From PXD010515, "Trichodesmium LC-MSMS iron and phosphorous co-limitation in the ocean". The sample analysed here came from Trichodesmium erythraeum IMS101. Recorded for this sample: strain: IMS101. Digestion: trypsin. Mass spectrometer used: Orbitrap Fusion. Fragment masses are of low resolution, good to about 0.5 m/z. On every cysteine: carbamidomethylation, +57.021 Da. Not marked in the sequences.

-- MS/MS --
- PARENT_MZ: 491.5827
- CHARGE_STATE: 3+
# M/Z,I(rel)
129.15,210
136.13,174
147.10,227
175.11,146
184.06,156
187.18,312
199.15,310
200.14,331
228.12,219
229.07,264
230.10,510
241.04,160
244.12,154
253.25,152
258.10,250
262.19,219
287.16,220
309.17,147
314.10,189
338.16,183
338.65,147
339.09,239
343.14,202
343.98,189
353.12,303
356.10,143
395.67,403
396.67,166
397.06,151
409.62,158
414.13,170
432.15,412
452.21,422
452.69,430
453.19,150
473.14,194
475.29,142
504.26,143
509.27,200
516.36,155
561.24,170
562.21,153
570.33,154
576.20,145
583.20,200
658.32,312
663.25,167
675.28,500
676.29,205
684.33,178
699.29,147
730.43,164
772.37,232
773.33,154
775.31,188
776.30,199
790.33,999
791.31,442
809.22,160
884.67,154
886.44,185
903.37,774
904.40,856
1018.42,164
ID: NDNLILDNEERK - 0.99
Theoretical neutral mass: 1471.7267 Da | Backbone bonds with an ion: 8 of 11 | Source protein: Cna B-type (Tery_3498, Q10YT6) | Species: Trichodesmium erythraeum | Neutral mass: 1471.726 Da | Residues the ladder does not order: N1-D2, N3-L4, E10-R11
Fragment assignments: y1 (147.10) | b2 (230.10) | y5(2+) (338.16) | y6(2+) (395.67) | y3 (432.15) | y7(2+) (452.69) | y8(2+) (509.27) | y4 (561.24) | b5 (570.33) | y5-NH3 (658.32) | y5 (675.28) | y5+i (676.29) | y6 (790.33) | y6+i (791.31) | y7 (903.37)